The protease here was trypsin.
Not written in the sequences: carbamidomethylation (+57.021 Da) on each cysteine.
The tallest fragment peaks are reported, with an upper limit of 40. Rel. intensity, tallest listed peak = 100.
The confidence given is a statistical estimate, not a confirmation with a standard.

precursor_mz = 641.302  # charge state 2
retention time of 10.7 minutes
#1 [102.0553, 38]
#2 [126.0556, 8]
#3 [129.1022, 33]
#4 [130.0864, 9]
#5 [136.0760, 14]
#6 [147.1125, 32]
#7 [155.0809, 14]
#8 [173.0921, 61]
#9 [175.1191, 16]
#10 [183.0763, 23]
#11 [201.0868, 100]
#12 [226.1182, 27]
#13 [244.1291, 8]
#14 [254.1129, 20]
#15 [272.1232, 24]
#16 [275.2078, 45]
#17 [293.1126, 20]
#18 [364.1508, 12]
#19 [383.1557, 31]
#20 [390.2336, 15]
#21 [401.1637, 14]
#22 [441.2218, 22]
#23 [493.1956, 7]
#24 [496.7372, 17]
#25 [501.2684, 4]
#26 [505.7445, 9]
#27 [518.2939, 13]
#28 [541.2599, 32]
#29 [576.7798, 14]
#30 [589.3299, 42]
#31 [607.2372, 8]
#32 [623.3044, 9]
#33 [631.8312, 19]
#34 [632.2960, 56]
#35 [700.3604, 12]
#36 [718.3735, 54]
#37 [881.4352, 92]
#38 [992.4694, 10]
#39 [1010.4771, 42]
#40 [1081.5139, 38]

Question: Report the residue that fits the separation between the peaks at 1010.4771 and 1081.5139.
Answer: Gap: 71.0368 | Match: alanine (A) | Residue mass: 71.0371

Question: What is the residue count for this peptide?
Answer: Number of residues: 11.

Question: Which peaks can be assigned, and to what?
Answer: y1 +K at 147.11, y2 +K at 275.21, y3 +D at 390.23, y4 +Q at 518.29, y5 +A at 589.33, y6 +E at 718.37, y7 +Y at 881.44, y7^2 at 441.22, y8 +E at 1010.48, y8^2 at 505.74, y9 +A at 1081.51, y9^2 at 541.26, y10^2 +A at 576.78, b2 +EA at 201.09, b3 +A at 272.12, b4 +E at 401.16, y1-H2O at 129.10, y1-NH3 at 130.09, y4-NH3 at 501.27, y6-H2O at 700.36, y8-H2O at 992.47, y8-H2O^2 at 496.74, b2-H2O at 183.08, b3-H2O at 254.11, b4-H2O at 383.16, a1 at 102.06, a2 at 173.09, a3 at 244.13, parent-H2O^2 at 632.30, internal EY at 293.11, internal AEY at 364.15, internal AEYE at 493.20, imm(Y) at 136.08

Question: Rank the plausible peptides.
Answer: EAAEYEAQDKK 0.99

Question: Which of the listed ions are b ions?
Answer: b2, b3 and b4.

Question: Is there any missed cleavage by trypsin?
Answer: Count: 1. Location: after K10.

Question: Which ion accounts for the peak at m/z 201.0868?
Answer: Ion b2 is the peak at m/z 201.0868: the first 2 residues (EA), charge 1+.

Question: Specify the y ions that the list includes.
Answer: y1, y2, y3, y4, y5, y6, y7, y8, y9 and y10.